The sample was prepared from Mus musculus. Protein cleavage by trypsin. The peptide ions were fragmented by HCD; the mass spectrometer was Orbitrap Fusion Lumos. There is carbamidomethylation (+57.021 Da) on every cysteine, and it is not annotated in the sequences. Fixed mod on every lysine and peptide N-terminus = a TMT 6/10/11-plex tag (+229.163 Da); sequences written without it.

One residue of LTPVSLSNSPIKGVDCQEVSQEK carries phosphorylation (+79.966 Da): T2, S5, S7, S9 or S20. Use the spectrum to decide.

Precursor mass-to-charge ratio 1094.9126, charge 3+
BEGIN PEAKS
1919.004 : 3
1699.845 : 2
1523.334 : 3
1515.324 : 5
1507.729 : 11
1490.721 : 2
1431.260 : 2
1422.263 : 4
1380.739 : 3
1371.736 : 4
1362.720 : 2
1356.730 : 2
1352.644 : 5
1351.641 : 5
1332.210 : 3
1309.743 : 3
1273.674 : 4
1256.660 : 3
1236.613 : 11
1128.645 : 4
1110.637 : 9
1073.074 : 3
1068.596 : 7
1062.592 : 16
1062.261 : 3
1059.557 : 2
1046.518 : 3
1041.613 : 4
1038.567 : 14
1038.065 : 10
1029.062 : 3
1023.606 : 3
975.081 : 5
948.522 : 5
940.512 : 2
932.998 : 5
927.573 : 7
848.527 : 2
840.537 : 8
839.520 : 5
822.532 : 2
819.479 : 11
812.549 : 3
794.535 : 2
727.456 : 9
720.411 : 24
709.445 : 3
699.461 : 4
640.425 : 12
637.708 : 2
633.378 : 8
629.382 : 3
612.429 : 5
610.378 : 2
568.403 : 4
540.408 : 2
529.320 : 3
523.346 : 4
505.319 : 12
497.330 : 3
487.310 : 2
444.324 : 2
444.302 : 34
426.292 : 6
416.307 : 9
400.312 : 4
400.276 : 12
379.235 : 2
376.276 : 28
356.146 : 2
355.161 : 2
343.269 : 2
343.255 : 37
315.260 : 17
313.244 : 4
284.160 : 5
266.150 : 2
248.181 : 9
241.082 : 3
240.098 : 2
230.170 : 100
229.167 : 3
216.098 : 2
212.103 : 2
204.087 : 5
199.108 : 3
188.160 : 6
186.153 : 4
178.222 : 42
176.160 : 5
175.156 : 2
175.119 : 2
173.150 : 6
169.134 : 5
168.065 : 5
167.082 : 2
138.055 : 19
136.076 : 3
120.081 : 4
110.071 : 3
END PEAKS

The site of modification is S9; the peptide is LTPVSLSNS[+79.9663]PIKGVDCQEVSQEK. b(7) at 927.573 and b(8) at 1041.613 will fit S9 but will not fit S7. ion(s): b(5) at 727.456, b(6) at 840.537 and b(7) at 927.573 | fits: S9 | does not fit: S5. Looking at b(2) at 444.302, b(4) at 640.425 and b(5) at 727.456, the match is with S9, not with T2.

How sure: 99%
Assigned peaks:
199.11 int. TP
216.10 int. SQ
230.17 cleaved tag
266.15 int. PVS-18
284.16 int. PVS
315.26 a(1)
343.26 b(1)
376.28 y(1)
416.31 a(2)
426.29 b(2)-18
444.30 b(2)
487.31 y(2)-18
505.32 y(2)
523.35 b(3)-18
568.40 int. PIK
612.43 a(4)
629.38 int. KGVD
633.38 y(3)
640.43 b(4)
699.46 a(5)
709.45 b(5)-18
720.41 y(4)
727.46 b(5)
812.55 a(6)
819.48 y(5)
822.53 b(6)-18
839.52 b(12)-98^2
840.54 b(6)
927.57 b(7)
933.00 y(12)^2
948.52 y(6)
975.08 b(15)-98^2
1023.61 b(8)-18
1029.06 y(14)-18^2
1038.07 y(14)^2
1038.57 y(14)^2+i
1041.61 b(8)
1059.56 y(7)-17
1062.26 precursor-98^3
1110.64 b(9)-98
1236.61 y(8)
1351.64 y(9)
1352.64 y(9)+i
1507.73 y(11)